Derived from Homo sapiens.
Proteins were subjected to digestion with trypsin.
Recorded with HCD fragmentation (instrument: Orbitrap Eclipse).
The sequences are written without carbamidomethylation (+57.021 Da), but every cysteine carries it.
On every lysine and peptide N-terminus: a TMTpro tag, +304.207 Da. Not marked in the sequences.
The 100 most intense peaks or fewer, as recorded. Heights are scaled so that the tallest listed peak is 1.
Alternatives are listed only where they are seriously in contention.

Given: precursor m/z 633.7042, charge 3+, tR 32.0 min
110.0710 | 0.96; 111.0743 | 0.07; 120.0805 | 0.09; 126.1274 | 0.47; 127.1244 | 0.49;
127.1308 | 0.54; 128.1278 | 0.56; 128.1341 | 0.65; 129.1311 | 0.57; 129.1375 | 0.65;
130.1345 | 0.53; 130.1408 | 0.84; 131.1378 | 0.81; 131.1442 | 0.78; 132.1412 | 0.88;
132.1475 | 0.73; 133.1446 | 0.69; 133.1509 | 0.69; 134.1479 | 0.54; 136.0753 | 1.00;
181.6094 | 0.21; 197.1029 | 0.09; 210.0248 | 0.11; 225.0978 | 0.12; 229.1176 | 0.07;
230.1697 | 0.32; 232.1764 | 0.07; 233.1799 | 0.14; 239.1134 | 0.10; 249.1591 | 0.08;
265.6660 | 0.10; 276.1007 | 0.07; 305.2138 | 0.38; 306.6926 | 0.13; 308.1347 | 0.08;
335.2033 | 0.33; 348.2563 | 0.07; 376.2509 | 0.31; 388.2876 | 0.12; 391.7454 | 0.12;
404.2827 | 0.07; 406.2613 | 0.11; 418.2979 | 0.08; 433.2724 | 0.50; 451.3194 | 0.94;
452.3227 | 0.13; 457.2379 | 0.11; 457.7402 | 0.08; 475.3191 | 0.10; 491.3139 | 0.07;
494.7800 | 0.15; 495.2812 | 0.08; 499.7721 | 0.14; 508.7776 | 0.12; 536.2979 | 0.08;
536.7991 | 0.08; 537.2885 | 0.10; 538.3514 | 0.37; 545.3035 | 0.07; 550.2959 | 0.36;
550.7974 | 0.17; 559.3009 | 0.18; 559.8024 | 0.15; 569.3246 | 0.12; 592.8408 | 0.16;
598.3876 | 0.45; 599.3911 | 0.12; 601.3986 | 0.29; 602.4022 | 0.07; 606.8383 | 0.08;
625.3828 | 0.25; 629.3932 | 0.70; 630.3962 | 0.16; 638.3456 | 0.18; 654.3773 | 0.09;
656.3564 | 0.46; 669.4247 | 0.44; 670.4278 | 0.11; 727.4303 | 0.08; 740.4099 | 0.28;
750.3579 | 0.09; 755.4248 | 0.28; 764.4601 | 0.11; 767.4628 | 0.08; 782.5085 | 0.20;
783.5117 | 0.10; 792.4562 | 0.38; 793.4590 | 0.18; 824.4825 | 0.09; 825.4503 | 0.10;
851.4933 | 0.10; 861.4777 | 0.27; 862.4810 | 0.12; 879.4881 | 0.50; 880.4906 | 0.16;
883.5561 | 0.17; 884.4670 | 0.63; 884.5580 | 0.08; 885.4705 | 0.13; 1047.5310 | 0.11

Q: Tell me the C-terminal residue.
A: It is lysine (K).

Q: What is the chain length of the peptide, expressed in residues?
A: 12 residues in total.

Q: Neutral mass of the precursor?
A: Applying (m/z − 1.00728) × 3 yields 1898.091 Da.

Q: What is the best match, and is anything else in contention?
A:
- AGPVYSHTLAFK: 99%

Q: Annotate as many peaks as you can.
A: 110.0710 -> immonium H, 111.0743 -> immonium H 13C, 120.0805 -> immonium F, 126.1274 -> reporter, 127.1244 -> reporter, 127.1308 -> reporter, 128.1278 -> reporter, 128.1341 -> reporter, 129.1311 -> reporter, 129.1375 -> reporter, 130.1345 -> reporter, 130.1408 -> reporter, 131.1378 -> reporter, 131.1442 -> reporter, 132.1412 -> reporter, 132.1475 -> reporter, 133.1446 -> reporter, 133.1509 -> reporter, 134.1479 -> reporter, 136.0753 -> immonium Y, 197.1029 -> internal SH-CO, 225.0978 -> internal SH, 239.1134 -> internal HT, 305.2138 -> tag ion, 348.2563 -> a(1), 376.2509 -> b(1), 433.2724 -> b(2), 451.3194 -> y(1), 452.3227 -> y(1) 13C, 499.7721 -> b(7)-H2O(2+), 508.7776 -> b(7)(2+), 550.2959 -> b(8)-H2O(2+), 550.7974 -> b(8)-H2O(2+) 13C, 559.3009 -> b(8)(2+), 559.8024 -> b(8)(2+) 13C, 598.3876 -> y(2), 599.3911 -> y(2) 13C, 601.3986 -> a(4), 602.4022 -> a(4) 13C, 606.8383 -> b(9)-H2O(2+), 629.3932 -> b(4), 630.3962 -> b(4) 13C, 669.4247 -> y(3), 670.4278 -> y(3) 13C, 764.4601 -> a(5), 782.5085 -> y(4), 783.5117 -> y(4) 13C, 792.4562 -> b(5), 793.4590 -> b(5) 13C, 851.4933 -> a(6), 861.4777 -> b(6)-H2O, 862.4810 -> b(6)-H2O 13C, 879.4881 -> b(6), 880.4906 -> b(6) 13C, 883.5561 -> y(5), 884.5580 -> y(5) 13C

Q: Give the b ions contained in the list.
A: b1, b2, b4, b5, b6, b7 and b8.

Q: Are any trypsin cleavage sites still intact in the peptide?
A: No site was missed.

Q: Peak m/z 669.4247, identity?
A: m/z 669.4247 corresponds to y(3), i.e. the last 3 residues (AFK), charge 1+.

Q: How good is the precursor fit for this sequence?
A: m/z (calc) = 633.7043; error = -0.2 ppm.